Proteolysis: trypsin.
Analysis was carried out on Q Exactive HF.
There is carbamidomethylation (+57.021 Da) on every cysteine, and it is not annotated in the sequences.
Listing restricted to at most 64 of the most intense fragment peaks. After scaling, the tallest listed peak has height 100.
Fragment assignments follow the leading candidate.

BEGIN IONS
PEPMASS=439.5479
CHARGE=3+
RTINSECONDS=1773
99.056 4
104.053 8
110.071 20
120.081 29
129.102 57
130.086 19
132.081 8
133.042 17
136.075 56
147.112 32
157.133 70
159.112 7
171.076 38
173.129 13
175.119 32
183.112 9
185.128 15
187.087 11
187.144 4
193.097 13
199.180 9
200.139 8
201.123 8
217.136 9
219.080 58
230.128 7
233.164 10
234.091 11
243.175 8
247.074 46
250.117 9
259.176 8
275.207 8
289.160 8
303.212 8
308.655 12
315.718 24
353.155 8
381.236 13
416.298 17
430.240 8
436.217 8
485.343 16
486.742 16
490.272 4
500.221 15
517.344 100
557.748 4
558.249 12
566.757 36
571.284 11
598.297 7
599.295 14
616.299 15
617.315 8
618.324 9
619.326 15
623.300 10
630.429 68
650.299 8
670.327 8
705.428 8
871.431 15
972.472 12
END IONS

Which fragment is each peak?
157.133 (a2); 129.102 (y1-H2O); 136.075 (imm Y); 566.757 (y10 2+); 147.112 (y1); 120.081 (imm F); 130.086 (y1-NH3); 133.042 (imm C(cam)); 486.742 (y9 2+); 185.128 (b2); 871.431 (y8); 972.472 (y9); 558.249 (y10-NH3 2+); 571.284 (y5); 623.300 (y11 2+); 436.217 (y8 2+); 557.748 (y10-H2O 2+)

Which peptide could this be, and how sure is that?
ALCTGDKGFGYK, 0.99

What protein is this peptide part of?
Peptidyl-prolyl cis-trans isomerase (100121594, A0A7M7G6B9), residues 90 to 101.

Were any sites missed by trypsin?
Yes; the enzyme missed 1, after K7.

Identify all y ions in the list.
y1, y5, y8, y9, y10 and y11.